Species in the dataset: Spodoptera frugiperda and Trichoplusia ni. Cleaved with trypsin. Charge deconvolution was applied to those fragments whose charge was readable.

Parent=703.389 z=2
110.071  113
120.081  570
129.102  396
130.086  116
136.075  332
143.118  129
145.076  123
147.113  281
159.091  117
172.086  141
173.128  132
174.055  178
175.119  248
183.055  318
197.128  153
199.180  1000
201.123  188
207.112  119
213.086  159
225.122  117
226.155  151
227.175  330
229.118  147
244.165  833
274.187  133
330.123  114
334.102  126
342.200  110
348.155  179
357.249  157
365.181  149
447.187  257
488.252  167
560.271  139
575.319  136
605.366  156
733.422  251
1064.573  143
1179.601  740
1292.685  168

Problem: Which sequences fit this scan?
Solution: ILDW(diox)LQTFLPK
Certainty: very likely, 90%

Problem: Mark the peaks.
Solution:
- y(1) +K, 147.113
- y(2) +P, 244.165
- y(3) +L, 357.249
- y(5) +TF, 605.366
- y(6) +Q, 733.422
- y(8) +W(diox)L, 1064.573
- y(9) +D, 1179.601
- y(10) +L, 1292.685
- b(2) +IL, 227.175
- b(3) +D, 342.200
- b(4) +W(diox), 560.271
- y(1)-H2O, 129.102
- y(1)-NH3, 130.086
- y(2)-H2O, 226.155
- a(2), 199.180
- internal-LD-CO, 201.123
- internal-LD, 229.118
- internal-DW(diox), 334.102
- internal-LDW(diox), 447.187
- immonium F, 120.081
- immonium W, 159.091

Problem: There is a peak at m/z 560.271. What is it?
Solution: The peak at m/z 560.271 is the ion b(4), which here means the first 4 residues (ILDW), charge 1+.